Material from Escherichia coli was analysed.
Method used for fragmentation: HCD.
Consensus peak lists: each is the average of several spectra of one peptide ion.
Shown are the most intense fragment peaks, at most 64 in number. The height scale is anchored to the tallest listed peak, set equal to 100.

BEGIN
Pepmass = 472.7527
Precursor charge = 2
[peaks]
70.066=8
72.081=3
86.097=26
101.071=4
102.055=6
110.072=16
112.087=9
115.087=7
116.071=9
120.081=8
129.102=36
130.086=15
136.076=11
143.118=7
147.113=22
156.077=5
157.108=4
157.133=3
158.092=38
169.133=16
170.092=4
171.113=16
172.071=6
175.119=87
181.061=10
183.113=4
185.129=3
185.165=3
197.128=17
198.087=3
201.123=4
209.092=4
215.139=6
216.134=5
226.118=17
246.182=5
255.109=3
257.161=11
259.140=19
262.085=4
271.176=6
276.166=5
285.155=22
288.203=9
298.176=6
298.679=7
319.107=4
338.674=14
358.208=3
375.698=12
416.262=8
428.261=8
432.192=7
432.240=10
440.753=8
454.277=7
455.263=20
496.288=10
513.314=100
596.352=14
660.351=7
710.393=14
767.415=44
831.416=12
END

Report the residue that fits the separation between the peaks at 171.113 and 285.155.
The peaks are 114.042 apart, matching asparagine (N) with residue mass 114.043.

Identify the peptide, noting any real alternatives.
LGNM(ox)PQIR, very high

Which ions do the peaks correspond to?
imm(P) 70.066, imm(L/I) 86.097, imm(Q) 101.071, imm(R-NH3) 112.087, a2 143.118, y1-H2O 157.108, y1-NH3 158.092, b2 171.113, internal-GN 172.071, y1 175.119, internal-PQ 226.118, y4^2 257.161, internal-NM(ox) 262.085, y2-NH3 271.176, b3 285.155, y2 288.203, internal-GNM(ox) 319.107, y3 416.262, b4 432.192, precursor-CH4SO^2 440.753, y4-NH3 496.288, y4 513.314, y5-CH4SO 596.352, y5 660.351, y6-CH4SO 710.393, y7-CH4SO 767.415, y7 831.416

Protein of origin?
sn-glycerol-3-phosphate-binding periplasmic protein UgpB (ugpB, P0AG80), residues 390 to 397.